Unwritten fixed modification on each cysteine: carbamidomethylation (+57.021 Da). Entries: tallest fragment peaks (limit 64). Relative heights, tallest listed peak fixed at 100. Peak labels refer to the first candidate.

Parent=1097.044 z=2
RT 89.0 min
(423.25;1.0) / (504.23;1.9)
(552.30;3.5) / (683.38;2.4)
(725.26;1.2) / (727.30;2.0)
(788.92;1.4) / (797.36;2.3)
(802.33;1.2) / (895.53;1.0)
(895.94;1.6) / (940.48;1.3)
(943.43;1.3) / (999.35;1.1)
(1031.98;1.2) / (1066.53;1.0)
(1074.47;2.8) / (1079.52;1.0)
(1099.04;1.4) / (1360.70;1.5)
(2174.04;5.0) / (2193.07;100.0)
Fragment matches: prec = 2193.07; y4 = 552.30; b10-18 = 1074.47; b5 = 504.23; y15^2+ = 895.94; y11 = 1360.70; b9-18 = 943.43; y3 = 423.25
Best hit: DSLSTDTLQMVEAHIEYLK
Confidence in the match: 90%
Share of listed intensity explained: 83% | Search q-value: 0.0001 | Precursor neutral mass: 2192.073 Da | Order not fixed by the main ion series: D1-S4, D6-L8, Q9-I15, Y17-K19

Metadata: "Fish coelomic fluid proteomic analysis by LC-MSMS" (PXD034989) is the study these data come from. The proteins were cleaved with trypsin. Instrument: timsTOF Pro.